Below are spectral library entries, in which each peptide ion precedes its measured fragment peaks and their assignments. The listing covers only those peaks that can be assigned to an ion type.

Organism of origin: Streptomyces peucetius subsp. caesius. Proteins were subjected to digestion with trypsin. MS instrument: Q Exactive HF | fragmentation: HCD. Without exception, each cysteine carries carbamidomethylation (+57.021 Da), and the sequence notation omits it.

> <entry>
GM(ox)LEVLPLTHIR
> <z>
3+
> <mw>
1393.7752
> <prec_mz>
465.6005
102.055 [89] <imm. E>
110.071 [242] <imm. H>
112.087 [89] <imm. R-NH3>
141.066 [153] <b2-CH4SO>
158.092 [220] <y1-NH3>
175.119 [752] <y1>
205.065 [382] <b2>
255.145 [107] <y4-NH3++>
342.204 [210] <internal LEV>
359.723 [80] <y6-H2O++>
368.728 [362] <y6++>
425.266 [216] <y3>
526.310 [382] <y4>
595.345 [119] <b6-CH4SO>
639.392 [160] <y5>
736.446 [999] <y6>
849.535 [134] <y7>
Certainty: near certain, 99%

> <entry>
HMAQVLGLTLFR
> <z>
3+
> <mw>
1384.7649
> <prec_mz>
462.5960
101.071 [28] <imm. Q>
110.072 [275] <imm. H>
120.081 [134] <imm. F>
143.118 [177] <internal LG-CO>
158.093 [97] <y1-NH3>
171.113 [83] <internal LG>
175.119 [372] <y1>
187.144 [80] <internal LT-CO>
197.129 [28] <internal LT-H2O>
215.139 [75] <internal LT>
233.165 [43] <internal LF-CO>
234.604 [80] <b4++>
241.111 [66] <a2>
254.150 [77] <internal GLT-H2O>
261.159 [29] <internal LF>
269.106 [339] <b2>
272.161 [99] <internal GLT>
305.162 [153] <y2-NH3>
322.137 [134] <b3-H2O>
322.185 [170] <y2>
331.143 [62] <internal MAQ>
340.144 [116] <b3>
418.247 [48] <y3-NH3>
435.272 [195] <y3>
440.206 [76] <a4>
468.202 [628] <b4>
536.320 [539] <y4>
539.278 [190] <a5>
549.258 [32] <b5-H2O>
550.249 [45] <b5-NH3>
567.272 [599] <b5>
649.406 [156] <y5>
688.416 [107] <y6-H2O>
706.425 [999] <y6>
737.377 [107] <b7>
819.504 [118] <y7>
Certainty: near certain, 99%